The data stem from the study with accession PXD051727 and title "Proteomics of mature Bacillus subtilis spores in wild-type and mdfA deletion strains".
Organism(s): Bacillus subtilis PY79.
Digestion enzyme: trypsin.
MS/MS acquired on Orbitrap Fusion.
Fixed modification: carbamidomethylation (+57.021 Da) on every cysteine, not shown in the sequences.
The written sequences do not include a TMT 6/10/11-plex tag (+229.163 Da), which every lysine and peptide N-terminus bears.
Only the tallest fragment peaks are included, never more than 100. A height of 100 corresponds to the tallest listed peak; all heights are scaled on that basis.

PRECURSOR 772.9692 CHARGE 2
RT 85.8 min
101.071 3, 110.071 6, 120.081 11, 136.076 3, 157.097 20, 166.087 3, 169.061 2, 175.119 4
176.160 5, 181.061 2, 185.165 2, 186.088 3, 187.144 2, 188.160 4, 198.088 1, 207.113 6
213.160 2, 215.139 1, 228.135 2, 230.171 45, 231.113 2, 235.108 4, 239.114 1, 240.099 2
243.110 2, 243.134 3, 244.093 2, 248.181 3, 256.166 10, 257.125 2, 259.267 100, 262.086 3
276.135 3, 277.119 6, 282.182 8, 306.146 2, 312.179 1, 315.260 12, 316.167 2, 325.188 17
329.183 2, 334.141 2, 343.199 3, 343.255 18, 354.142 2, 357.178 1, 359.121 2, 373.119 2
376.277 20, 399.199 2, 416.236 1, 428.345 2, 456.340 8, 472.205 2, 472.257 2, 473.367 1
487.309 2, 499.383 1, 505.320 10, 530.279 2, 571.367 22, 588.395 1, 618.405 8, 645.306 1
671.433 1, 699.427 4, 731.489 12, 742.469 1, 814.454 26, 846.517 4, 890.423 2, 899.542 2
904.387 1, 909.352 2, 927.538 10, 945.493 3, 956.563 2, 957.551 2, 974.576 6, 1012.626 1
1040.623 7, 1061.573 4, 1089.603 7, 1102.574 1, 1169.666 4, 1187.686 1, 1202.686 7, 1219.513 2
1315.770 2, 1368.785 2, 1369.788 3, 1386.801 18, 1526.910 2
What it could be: {"LIDQDLLEK": 0.99}
Mods: only the fixed ones | Calculated monoisotopic mass: 1543.9227 Da | Precursor mass error: +0.7 ppm | Bond coverage: 8 of 8 | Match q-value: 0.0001 | From protein: Uncharacterized protein YpbG (ypbG, P50733) | Protein's organism: Bacillus subtilis | Precursor neutral mass: 1543.924 Da | Stretches of unproven order: none
Assignments: 101.07 [imm. Q], 230.17 [whole tag], 315.26 [a1], 343.26 [b1], 357.18 [int. IDQ], 359.12 [int. DQD], 376.28 [y1], 428.35 [a2], 456.34 [b2], 472.21 [int. IDQD], 487.31 [y2-H2O], 505.32 [y2], 571.37 [b3], 618.41 [y3], 671.43 [a4], 699.43 [b4], 731.49 [y4], 814.45 [b5], 846.52 [y5], 899.54 [a6], 927.54 [b6], 956.56 [y6-H2O], 957.55 [y6-NH3], 974.58 [y6], 1012.63 [a7], 1040.62 [b7], 1089.60 [y7], 1169.67 [b8], 1202.69 [y8]